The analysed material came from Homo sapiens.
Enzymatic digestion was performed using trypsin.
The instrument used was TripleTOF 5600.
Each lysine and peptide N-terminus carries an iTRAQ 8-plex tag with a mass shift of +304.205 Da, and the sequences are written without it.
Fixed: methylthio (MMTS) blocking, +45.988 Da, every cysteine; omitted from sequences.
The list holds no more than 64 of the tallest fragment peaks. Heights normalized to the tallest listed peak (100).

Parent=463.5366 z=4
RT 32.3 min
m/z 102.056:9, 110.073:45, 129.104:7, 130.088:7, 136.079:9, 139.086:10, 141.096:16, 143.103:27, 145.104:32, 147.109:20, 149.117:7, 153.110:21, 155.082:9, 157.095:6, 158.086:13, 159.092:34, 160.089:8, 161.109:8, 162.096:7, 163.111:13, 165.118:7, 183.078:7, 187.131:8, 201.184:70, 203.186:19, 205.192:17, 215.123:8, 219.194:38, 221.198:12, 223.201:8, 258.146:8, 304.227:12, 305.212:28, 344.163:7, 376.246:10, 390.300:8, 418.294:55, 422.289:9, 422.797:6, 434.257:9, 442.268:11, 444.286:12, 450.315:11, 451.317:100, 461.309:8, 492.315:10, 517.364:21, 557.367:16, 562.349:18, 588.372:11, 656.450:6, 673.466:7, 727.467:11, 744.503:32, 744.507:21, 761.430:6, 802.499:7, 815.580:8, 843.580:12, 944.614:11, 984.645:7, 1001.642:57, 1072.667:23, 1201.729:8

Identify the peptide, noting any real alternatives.
RIVAVTGAEAQK
ID confidence: confident
Could also be: none close

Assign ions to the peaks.
y1 451.317, b7 1001.642, b4 744.503, intact tag 305.212, b8 1072.667, y2-NH3 562.349, b2-NH3 557.367, b5 843.580, b6 944.614, b4-NH3 727.467, b7-H2O 2+ 492.315, imm(E) 102.056, b5 2+ 422.289, b1 461.309, int. VTG 258.146, b9 1201.729, a5 815.580, b3 673.466, b3-NH3 656.450

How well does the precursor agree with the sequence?
Expected m/z 463.5373; deviation -1.4 ppm.

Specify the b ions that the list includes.
b1, b3, b4, b5, b6, b7, b8 and b9.

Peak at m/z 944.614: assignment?
For m/z 944.614, the assignment is b6: the first 6 residues (RIVAVT), charge 1+.

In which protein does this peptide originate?
Alanine--tRNA ligase, cytoplasmic (AARS1, P49588), residues 751 to 762.